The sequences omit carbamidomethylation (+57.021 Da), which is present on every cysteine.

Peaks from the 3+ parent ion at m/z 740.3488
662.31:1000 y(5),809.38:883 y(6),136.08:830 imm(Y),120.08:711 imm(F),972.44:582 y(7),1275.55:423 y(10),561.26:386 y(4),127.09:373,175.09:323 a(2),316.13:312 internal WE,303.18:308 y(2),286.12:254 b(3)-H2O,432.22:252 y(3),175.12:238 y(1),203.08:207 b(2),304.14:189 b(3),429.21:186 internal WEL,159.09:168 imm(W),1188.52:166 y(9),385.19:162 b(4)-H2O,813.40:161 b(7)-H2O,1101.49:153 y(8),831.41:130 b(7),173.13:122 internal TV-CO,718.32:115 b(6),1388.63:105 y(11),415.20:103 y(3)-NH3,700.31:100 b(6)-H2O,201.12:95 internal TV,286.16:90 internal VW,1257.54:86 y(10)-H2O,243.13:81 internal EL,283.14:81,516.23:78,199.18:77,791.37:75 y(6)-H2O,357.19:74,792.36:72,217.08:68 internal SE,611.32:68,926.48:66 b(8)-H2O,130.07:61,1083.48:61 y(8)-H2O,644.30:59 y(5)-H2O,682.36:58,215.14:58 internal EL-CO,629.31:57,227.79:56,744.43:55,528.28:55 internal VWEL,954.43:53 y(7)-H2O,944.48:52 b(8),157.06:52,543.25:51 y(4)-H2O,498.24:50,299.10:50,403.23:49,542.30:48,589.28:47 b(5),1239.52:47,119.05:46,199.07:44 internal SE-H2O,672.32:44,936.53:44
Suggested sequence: AMTVWELISSEYFTEEQR
Chance of being right: 0.99
Modifications: none; Theoretical neutral mass: 2218.0252 Da; Precursor error: -0.3 ppm; Bonds covered: 15 of 17; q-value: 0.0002; Source protein: Plectin (Plec, Q9QXS1); Organism: Mus musculus; Precursor neutral mass: 2218.025 Da; Order taken from the database: A1-M2, V4-W5

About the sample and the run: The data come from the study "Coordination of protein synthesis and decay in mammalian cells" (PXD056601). The sample comes from Mus musculus. Proteins were cut into peptides with trypsin. Fragmentation was carried out by HCD, with Orbitrap Exploris 480 as the instrument.